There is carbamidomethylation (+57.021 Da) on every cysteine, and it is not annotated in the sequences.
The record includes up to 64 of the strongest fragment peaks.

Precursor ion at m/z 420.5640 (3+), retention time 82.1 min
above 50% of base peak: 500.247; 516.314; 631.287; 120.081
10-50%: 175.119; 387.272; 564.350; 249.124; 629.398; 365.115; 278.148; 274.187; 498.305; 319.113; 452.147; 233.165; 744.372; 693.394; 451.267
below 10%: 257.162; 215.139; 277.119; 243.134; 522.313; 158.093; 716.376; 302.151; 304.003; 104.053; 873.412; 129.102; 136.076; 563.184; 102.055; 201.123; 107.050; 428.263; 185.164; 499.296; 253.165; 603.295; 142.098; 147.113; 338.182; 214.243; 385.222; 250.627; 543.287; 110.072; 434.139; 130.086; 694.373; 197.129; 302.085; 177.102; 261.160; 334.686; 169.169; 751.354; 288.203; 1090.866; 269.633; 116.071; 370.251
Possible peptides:
1) IRDN[Deamidated]MLELVR, very strong
Formula: C53H94N16O17S
Precursor error: -0.1 ppm
Matched intensity: 57%
Bond coverage: 7 of 9
Species: Helicobacter cinaedi
Order not shown by the fragments: I1-D3
What each peak is: y1 175.119, y2 274.187, y3 387.272, y4 516.314, y5 629.398, b3 385.222, b4 500.247, b4^2 250.627, b5 631.287, b6 744.372, b7 873.412, b9^2 543.287, y1-17 158.093, y2-17 257.162, y4-18 498.305, b2-17 253.165, a5 603.295, a6 716.376, int. LE-28 215.139, int. LE 243.134, immonium E 102.055, immonium M 104.053

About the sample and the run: Organism(s): Helicobacter cinaedi CCUG 18818 = ATCC BAA-847. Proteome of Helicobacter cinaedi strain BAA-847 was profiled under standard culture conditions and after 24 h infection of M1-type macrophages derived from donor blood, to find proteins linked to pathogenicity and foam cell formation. Recorded for this sample: strain: ATCC BAA-847. The proteins underwent trypsin digestion. Instrument of acquisition: Q Exactive HF.